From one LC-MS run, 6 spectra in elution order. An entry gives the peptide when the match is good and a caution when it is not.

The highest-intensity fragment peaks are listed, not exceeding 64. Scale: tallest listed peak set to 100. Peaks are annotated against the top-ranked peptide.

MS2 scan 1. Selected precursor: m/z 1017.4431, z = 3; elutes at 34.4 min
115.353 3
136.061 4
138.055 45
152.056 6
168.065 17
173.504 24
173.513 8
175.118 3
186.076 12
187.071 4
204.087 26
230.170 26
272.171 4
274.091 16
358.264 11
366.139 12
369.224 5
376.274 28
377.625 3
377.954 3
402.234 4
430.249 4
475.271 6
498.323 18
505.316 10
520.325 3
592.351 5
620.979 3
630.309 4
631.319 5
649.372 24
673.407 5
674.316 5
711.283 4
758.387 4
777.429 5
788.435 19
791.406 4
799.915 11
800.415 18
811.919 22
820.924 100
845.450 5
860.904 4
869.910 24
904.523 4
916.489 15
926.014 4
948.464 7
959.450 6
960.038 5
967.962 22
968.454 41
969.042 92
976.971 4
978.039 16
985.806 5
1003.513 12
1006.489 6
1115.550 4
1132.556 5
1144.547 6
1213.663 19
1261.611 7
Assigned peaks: 376.274 (y1 +K[TMT6plex]) | 505.316 (y2 +E) | 592.351 (y3 +S) | 649.372 (y4 +G) | 777.429 (y5 +Q) | 1006.489 (y7 +DN) | 673.407 (b5) | 788.435 (b6 +D) | 845.450 (b7 +G) | 916.489 (b8 +A) | 1003.513 (b9 +S) | 1132.556 (b10 +E) | 1261.611 (b11 +E) | 358.264 (y1-H2O) | 230.170 (cleaved tag)
Likeliest peptide: [TMT6plex]-ALTSADGASEEQS[Phospho]QN[Deamidated]DEDNQGSEK[TMT6plex] isolated at M+1, 55%; or [TMT6plex]-ALTSADGASEEQS[Phospho]Q[Deamidated]NDEDNQGSEK[TMT6plex] isolated at M+1, 15%; or [TMT6plex]-ALTSADGASEEQ[Deamidated]S[Phospho]QNDEDNQGSEK[TMT6plex] isolated at M+1, 15%

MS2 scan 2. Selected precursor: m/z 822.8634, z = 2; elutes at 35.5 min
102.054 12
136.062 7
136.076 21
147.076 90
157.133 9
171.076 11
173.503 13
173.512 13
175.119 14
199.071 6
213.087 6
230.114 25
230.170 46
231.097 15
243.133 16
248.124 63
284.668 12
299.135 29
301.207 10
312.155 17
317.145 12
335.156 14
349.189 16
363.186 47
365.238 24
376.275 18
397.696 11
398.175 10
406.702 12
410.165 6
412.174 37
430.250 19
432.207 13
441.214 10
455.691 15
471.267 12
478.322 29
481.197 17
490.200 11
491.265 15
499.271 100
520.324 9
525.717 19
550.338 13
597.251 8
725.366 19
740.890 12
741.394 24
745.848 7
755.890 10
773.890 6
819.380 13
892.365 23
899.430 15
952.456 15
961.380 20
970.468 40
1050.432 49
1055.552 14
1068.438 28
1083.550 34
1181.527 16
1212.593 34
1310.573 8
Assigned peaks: 147.076 (y1 +Q) | 248.124 (y2 +T) | 335.156 (y3 +S) | 301.207 (b1 +[TMT6plex]-A) | 430.250 (b2 +E) | 597.251 (b3 +S[Phospho]) | 1068.438 (b8) | 1181.527 (b9 +I) | 1310.573 (b10 +E) | 230.114 (y2-H2O) | 231.097 (y2-NH3) | 317.145 (y3-H2O) | 499.271 (b3-H3PO4) | 725.366 (b5-H3PO4) | 892.365 (b6-H2O) | 899.430 (b7-H3PO4) | 970.468 (b8-H3PO4) | 1050.432 (b8-H2O) | 1083.550 (b9-H3PO4) | 1212.593 (b10-H3PO4) | 243.133 (int(IE)) | 102.054 (immonium E) | 230.170 (cleaved tag)
Likeliest peptide: [TMT6plex]-AES[Phospho]PESSAIESTQ, 99%

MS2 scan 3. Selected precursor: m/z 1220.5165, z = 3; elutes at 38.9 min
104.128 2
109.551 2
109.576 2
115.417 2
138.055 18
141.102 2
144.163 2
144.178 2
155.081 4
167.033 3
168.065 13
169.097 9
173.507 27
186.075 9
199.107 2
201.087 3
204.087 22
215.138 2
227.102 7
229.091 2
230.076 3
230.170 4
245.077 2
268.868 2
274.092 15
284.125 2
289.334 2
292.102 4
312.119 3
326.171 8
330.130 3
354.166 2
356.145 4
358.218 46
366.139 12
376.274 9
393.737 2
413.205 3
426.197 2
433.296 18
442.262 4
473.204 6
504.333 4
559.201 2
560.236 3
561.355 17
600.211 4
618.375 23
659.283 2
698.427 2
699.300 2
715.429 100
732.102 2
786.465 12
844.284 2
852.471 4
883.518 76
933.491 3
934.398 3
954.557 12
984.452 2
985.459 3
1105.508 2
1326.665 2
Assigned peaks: 376.274 (y1 +K[TMT6plex]) | 433.296 (y2 +G) | 504.333 (y3 +A) | 561.355 (y4 +G) | 618.375 (y5 +G) | 715.429 (y6 +P) | 358.218 (y6++) | 786.465 (y7 +A) | 393.737 (y7++) | 883.518 (y8 +P) | 442.262 (y8++) | 954.557 (y9 +A) | 201.087 (b2 +EA) | 330.130 (b3 +E) | 659.283 (b6 +LES) | 984.452 (b9 +PEV) | 312.119 (b3-H2O) | 141.102 (int(AP-CO)) | 155.081 (int(PG)) | 169.097 (int(AP)) | 199.107 (int(PE-CO)) | 227.102 (int(PE)) | 230.076 (int(DGG)) | 245.077 (int(ED)) | 326.171 (int(PEV)) | 356.145 (int(PEE)) | 413.205 (int(SPEV)) | 473.204 (int(PEVM[Oxidation])) | 600.211 (int(PEEED)) | 699.300 (int(PEVM[Oxidation]PE)) | 230.170 (cleaved tag) | 985.459 (b9 13C)
Likeliest peptide: EAELESPEVM[Oxidation]PEEEDEDDEDGGEEAPAPGGAGK[TMT6plex], 80%; or EAELESPEVMP[Oxidation]EEEDEDDEDGGEEAPAPGGAGK[TMT6plex], 5%
These differ only in where the modification sits.

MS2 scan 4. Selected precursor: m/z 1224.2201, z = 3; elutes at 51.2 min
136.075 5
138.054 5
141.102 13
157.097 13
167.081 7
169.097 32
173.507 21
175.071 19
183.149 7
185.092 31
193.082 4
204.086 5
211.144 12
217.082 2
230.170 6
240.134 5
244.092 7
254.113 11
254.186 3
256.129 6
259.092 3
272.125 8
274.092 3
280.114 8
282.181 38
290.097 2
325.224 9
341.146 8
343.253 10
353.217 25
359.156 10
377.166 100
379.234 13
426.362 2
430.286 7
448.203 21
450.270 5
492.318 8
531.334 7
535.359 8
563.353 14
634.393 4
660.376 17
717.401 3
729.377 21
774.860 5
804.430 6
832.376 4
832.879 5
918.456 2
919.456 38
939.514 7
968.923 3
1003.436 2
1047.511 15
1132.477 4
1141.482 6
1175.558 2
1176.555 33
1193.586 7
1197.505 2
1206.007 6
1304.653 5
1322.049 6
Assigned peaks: 193.082 (y2 +SS) | 280.114 (y3 +S) | 377.166 (y4 +P) | 448.203 (y5 +A) | 729.377 (y8 +PAL) | 939.514 (y10 +PL) | 1304.653 (b10) | 774.860 (b12++ +ED) | 832.376 (b13++ +D) | 968.923 (b16++ +GSE) | 1141.482 (b19++ +SEE) | 1206.007 (b20++ +E) | 175.071 (y2-H2O) | 359.156 (y4-H2O) | 1003.436 (b17-H2O++) | 1132.477 (b19-H2O++) | 1322.049 (b22-H2O++) | 254.113 (int(PSS-H2O)) | 256.129 (int(SAP)) | 272.125 (int(PSS)) | 282.181 (int(APL)) | 353.217 (int(PALA)) | 379.234 (int(APLP)) | 450.270 (int(PALAP)) | 492.318 (int(PLPAL)) | 563.353 (int(PLPALA)) | 136.075 (immonium Y) | 230.170 (cleaved tag) | 832.879 (b13++ 13C)
Likeliest peptide: LSTEGSDQEK[TMT6plex]EDDGSESEEEYSAPLPALAPSSS, 90%

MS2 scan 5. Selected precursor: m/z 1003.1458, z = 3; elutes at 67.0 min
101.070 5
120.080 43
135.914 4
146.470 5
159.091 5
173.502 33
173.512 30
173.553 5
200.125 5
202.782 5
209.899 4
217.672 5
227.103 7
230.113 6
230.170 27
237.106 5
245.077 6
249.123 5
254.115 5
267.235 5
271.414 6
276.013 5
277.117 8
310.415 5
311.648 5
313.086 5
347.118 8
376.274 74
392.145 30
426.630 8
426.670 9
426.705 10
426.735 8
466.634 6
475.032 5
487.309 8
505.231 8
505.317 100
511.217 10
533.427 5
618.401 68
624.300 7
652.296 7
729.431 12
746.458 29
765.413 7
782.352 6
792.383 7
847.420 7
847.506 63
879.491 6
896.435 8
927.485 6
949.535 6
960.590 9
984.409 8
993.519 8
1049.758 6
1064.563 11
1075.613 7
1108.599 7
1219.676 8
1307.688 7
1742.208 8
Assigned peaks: 376.274 (y1 +K[TMT6plex]) | 505.317 (y2 +E) | 618.401 (y3 +L) | 746.458 (y4 +Q) | 847.506 (y5 +T) | 960.590 (y6 +I) | 1075.613 (y7 +D) | 1219.676 (y9 +GS) | 277.117 (b2 +FE) | 392.145 (b3 +D) | 652.296 (b5 +FL) | 487.309 (y2-H2O) | 729.431 (y4-NH3) | 249.123 (a2) | 624.300 (a5) | 230.113 (int(TQ)) | 245.077 (int(ED)) | 347.118 (int(SGSD)) | 505.231 (int(EDFL)) | 101.070 (immonium Q) | 120.080 (immonium F) | 230.170 (cleaved tag)
Likeliest peptide: FEDFLEDSQESQVFSGSDITQLEK[TMT6plex], 90%

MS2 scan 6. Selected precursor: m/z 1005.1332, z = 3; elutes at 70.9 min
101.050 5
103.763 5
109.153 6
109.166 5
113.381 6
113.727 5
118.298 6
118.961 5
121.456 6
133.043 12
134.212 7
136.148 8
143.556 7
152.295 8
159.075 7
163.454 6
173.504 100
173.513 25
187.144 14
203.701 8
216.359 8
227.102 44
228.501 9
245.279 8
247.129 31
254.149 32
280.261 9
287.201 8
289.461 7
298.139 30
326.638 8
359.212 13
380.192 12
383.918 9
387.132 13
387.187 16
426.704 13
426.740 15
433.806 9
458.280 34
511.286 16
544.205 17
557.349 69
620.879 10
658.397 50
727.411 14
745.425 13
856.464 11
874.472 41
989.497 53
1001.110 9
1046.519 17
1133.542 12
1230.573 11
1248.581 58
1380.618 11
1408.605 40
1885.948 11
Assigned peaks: 247.129 (y2 +LD) | 359.212 (b1 +[TMT6plex]-E) | 458.280 (b2 +V) | 557.349 (b3 +V) | 658.397 (b4 +T) | 745.425 (b5 +S) | 874.472 (b6 +E) | 989.497 (b7 +D) | 1046.519 (b8 +G) | 1133.542 (b9 +S) | 1248.581 (b10 +D) | 1408.605 (b11 +C[Carbamidomethyl]) | 387.187 (y4-H2O) | 727.411 (b5-H2O) | 856.464 (b6-H2O) | 1230.573 (b10-H2O) | 1380.618 (a11) | 159.075 (int(GT)) | 227.102 (int(PE)) | 298.139 (int(PEA)) | 387.132 (int(C[Carbamidomethyl]PE)) | 133.043 (immonium C(cam))
Likeliest peptide: [TMT6plex]-EVVTSEDGSDC[Carbamidomethyl]PEAM[Oxidation]DLGTLSGIGTLD, 70%; or [TMT6plex]-EVVTSEDGSDC[Carbamidomethyl]P[Oxidation]EAMDLGTLSGIGTLD, 20%
These differ only in where the modification sits.

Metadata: The sample is from Homo sapiens. Phosphoproteomic comparison of non-functioning pituitary neuroendocrine tumours grouped as non-invasive/non-recurrent, invasive and recurrent, aiming to find phosphorylation markers of recurrence after surgery. Tumour lysates were pooled per subgroup, TMT 4-plex labelled, combined, fractionated into 12 fractions and each fraction run in duplicate. Conditions of this sample: material: pituitary tumour tissue; clinical group: non-functioning pituitary tumour; extract: TiO2 phosphopeptide enrichment; tmt channels: non-invasive/non-recurrent (126), invasive (127, 129), recurrent (130); fraction: bRPLC fraction 7. Protease used: trypsin. Tandem mass spectra were obtained on LTQ Orbitrap by means of HCD fragmentation.